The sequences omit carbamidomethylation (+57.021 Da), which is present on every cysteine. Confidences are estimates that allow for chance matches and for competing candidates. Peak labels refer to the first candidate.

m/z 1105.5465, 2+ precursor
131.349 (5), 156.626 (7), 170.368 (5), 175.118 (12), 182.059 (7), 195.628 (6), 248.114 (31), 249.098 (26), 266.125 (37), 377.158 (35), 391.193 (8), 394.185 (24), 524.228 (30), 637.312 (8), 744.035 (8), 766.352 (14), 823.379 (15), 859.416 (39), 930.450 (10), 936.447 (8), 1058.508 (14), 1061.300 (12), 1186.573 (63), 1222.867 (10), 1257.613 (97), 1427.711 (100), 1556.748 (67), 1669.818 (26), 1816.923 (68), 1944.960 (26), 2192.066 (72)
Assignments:
- y(1), 175.118
- y(3), 391.193
- y(7), 859.416
- y(8), 930.450
- y(10), 1058.508
- y(12), 1186.573
- y(13), 1257.613
- y(15), 1427.711
- y(16), 1556.748
- y(17), 1669.818
- y(18), 1816.923
- y(19), 1944.960
- b(2), 266.125
- b(3), 394.185
- b(2)-H2O, 248.114
- b(2)-NH3, 249.098
- b(3)-NH3, 377.158
- b(4)-NH3, 524.228
- b(5)-NH3, 637.312
- b(6)-NH3, 766.352
- b(7)-NH3, 823.379
- b(8)-NH3, 936.447
Rank 1: QHQFLEGLAGAGAAPLEESER
Probability correct: 0.99
Alternative assignments: none in contention
Elemental formula: C95H148N28O33
Calculated mass: 2209.0764 Da
Error: +0.9 ppm
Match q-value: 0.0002

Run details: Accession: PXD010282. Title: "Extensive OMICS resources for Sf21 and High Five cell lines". Species listed for the study: Spodoptera frugiperda and Trichoplusia ni. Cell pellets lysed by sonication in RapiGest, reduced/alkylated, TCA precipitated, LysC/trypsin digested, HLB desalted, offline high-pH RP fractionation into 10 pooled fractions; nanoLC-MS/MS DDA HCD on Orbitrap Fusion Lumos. Recorded for this sample: strain: High Five; material: cells; extract: tryptic peptides, high pH reversed-phase prefractionated; method: MaxQuant Andromeda peak list, HCD FTMS. Protein digestion was performed with trypsin. Multiply charged fragments may be listed at their singly charged m/z, since the data were charge-deconvoluted.